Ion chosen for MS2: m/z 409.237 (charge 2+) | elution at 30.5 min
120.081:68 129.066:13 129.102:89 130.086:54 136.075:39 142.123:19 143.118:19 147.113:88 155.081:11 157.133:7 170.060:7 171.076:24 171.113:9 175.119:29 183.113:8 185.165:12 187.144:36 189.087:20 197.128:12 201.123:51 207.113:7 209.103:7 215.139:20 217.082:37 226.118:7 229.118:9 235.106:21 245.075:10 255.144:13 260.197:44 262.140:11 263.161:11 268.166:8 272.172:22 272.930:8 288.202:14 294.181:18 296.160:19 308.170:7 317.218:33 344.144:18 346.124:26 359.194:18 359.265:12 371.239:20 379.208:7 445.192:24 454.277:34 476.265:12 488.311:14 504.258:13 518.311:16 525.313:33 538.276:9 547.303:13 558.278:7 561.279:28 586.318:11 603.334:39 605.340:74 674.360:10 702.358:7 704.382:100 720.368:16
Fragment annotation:
- 147.11: y1
- 260.20: y2
- 359.27: y3
- 488.31: y4
- 603.33: y5
- 704.38: y6
- 215.14: b2
- 558.28: b5
- 129.10: y1-H2O
- 130.09: y1-NH3
- 197.13: b2-H2O
- 187.14: a2
- 344.14: int(DEV)
- 346.12: int(TDE)
- 445.19: int(TDEV)
Candidate peptides:
1. ITDEVLK | likely
2. ITVDELK | long shot

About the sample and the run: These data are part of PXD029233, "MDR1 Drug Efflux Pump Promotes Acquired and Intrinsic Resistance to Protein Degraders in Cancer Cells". The biological material was derived from Homo sapiens. The sample: strain: SUM159; material: cancer cells; resistance: MZ1-resistant; extract: total proteome. Digestion enzyme: trypsin. Fragmentation technique: HCD.